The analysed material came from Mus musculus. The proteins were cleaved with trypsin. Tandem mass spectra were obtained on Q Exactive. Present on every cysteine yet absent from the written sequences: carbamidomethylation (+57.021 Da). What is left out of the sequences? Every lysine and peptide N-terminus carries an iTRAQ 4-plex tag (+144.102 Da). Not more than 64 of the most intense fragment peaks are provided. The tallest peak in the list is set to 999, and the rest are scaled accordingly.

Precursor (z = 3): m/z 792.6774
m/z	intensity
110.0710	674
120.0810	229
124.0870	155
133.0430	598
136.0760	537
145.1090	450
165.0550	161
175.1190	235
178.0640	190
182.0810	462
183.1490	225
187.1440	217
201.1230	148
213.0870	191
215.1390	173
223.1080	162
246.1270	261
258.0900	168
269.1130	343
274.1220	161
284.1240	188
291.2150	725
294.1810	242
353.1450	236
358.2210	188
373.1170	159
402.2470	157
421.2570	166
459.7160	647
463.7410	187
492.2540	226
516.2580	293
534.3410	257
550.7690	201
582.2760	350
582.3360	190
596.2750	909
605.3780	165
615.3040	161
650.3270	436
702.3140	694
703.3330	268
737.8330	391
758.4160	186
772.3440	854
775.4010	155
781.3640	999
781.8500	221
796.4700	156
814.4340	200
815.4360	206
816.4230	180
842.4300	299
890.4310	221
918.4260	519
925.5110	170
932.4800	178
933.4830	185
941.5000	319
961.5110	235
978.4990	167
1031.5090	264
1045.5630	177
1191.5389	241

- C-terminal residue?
  Tyrosine (Y)

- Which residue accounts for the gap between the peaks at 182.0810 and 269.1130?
  A gap of 87.0320 fits serine (S), residue mass 87.0320.

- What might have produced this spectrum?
  QETFMHLCPDASLCCLSY
Reliability: 99%
Other candidates: nothing close

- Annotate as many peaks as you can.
  182.08: y_1, 269.11: y_2, 650.33: b_4, 781.36: b_5, 918.43: b_6, 459.72: b_6^2, 1031.51: b_7, 516.26: b_7^2, 1191.54: b_8, 596.28: b_8^2, 702.31: b_10^2, 737.83: b_11^2, 772.34: b_12-H2O^2, 890.43: a_6, 201.12: internal-SL, 213.09: internal-PD, 246.13: internal-LC-CO, 258.09: internal-CP, 274.12: internal-LC, 284.12: internal-PDA, 373.12: internal-CPD, 110.07: Imm-H, 120.08: Imm-F, 133.04: Imm-C(cam), 136.08: Imm-Y, 145.11: intact tag

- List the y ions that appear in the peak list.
  y1 and y2.

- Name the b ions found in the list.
  b4, b5, b6, b7, b8, b10 and b11.

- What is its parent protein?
  Beta-defensin 25 (Defb25, Q30KN8), residues 41 to 58.

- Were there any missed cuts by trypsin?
  The peptide contains none.